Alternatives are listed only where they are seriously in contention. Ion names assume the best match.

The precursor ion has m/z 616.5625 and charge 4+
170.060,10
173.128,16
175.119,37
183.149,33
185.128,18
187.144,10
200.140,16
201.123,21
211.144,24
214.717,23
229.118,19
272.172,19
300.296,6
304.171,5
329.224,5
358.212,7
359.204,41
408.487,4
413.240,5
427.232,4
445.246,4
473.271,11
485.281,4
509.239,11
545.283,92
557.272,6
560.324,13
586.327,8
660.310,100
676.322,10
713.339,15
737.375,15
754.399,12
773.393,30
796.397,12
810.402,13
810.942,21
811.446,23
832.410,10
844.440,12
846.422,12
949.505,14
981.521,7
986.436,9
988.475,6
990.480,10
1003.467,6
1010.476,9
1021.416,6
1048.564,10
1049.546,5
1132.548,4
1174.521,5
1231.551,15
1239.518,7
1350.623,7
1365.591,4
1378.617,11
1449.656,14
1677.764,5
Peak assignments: 175.119 (y(1) +R) | 272.172 (y(2) +P) | 359.204 (y(3) +S) | 545.283 (y(4) +W) | 660.310 (y(5) +D) | 773.393 (y(6) +L) | 810.402 (b(15)²⁺) | 358.212 (int(PIF)) | 445.246 (int(PIFS))
Proposed peptide: IKPIFSFAGHMGEGFALDWSPR (confidence 0.90)
Calculated mass: 2462.2205 Da | Share of listed intensity explained: 38% | Bond coverage: 7 of 21 | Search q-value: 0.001 | Protein match: Glutamate-rich WD repeat-containing protein 1 (Grwd1, Q810D6) | Position in protein: 204-225 | Organism: Mus musculus | Measured neutral mass: 2462.221 Da

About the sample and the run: Source species: Mus musculus. Sample details: material: nuclear extract; extract: GFP-trap immunoprecipitate. The digestion used trypsin. Instrument: Q Exactive HF-X (fragmentation by HCD).